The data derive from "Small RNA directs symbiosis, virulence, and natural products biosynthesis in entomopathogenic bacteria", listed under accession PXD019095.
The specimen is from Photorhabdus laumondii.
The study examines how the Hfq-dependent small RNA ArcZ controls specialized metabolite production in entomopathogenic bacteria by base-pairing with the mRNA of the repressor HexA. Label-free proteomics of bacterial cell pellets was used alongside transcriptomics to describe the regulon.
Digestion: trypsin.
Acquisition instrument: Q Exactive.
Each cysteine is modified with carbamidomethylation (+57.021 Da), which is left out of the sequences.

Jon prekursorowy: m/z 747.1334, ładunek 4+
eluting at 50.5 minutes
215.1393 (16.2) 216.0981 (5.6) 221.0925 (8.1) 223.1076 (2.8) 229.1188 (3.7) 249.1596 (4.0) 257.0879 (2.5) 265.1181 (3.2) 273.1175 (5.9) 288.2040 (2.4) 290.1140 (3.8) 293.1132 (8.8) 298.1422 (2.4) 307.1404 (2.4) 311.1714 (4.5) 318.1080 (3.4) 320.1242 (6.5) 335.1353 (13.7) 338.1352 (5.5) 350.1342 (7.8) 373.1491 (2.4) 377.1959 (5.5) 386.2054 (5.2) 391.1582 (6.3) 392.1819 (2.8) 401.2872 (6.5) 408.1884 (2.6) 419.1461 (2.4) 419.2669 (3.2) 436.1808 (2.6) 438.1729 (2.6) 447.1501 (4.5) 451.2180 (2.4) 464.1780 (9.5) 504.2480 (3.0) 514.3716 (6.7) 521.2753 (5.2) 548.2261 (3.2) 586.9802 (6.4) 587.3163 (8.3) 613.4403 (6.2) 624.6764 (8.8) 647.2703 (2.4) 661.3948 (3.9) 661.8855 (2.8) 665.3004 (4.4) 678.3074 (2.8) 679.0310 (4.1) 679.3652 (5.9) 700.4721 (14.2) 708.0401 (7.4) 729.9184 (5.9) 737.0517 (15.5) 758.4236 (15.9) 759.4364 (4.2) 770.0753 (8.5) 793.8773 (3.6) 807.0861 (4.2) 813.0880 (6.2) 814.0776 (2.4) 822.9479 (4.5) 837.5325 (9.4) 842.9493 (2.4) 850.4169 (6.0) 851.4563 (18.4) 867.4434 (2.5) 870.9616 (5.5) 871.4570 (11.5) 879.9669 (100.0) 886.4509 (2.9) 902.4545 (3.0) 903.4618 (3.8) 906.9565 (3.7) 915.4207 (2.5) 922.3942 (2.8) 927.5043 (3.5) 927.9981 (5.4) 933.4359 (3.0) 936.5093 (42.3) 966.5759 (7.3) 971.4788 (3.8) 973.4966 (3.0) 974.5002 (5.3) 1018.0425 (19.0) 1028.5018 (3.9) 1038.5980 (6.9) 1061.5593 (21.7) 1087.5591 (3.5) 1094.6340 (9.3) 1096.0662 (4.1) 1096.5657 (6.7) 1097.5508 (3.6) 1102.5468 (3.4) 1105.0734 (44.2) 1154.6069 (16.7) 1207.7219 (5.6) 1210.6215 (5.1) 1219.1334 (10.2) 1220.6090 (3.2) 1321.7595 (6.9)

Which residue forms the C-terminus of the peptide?
R, arginine.

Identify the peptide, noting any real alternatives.
LTNGYEVSSYIGGEGHNLQEHSVILIR [almost certain]

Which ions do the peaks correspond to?
215.1393 is b2, 216.0981 is TN internal, 221.0925 is GY internal, 229.1188 is EV internal, 265.1181 is YE-CO internal, 273.1175 is TNG internal, 288.2040 is y2, 293.1132 is YE internal, 311.1714 is b3-H2O, 320.1242 is SSY-H2O internal, 335.1353 is NGY internal, 338.1352 is SSY internal, 350.1342 is GYE internal, 386.2054 is b4, 392.1819 is YEV internal, 401.2872 is y3, 419.2669 is y7++, 436.1808 is TNGY internal, 438.1729 is EGHN internal, 451.2180 is SSYI internal, 464.1780 is NGYE internal, 514.3716 is y4, 586.9802 is y16+++, 587.3163 is y16+++ isotope, 613.4403 is y5, 624.6764 is y17+++, 678.3074 is b6, 679.0310 is y18+++, 679.3652 is y18+++ isotope, 700.4721 is y6, 708.0401 is y19+++, 729.9184 is y12++, 737.0517 is y20+++, 758.4236 is y13++, 770.0753 is y21+++, 813.0880 is y22+++, 822.9479 is y14++, 837.5325 is y7, 842.9493 is y15-NH3++, 851.4563 is y15++, 867.4434 is y23+++, 870.9616 is y16-H2O++, 871.4570 is y16-NH3++, 879.9669 is y16++, 886.4509 is y24+++, 927.5043 is y17-H2O++, 927.9981 is y17-NH3++, 933.4359 is b9-H2O, 936.5093 is y17++, 966.5759 is y8, 1018.0425 is y18++, 1061.5593 is y19++, 1094.6340 is y9, 1096.0662 is y20-H2O++, 1096.5657 is y20-NH3++, 1105.0734 is y20++, 1154.6069 is y21++, 1207.7219 is y10, 1210.6215 is y22-NH3++, 1219.1334 is y22++, 1321.7595 is y11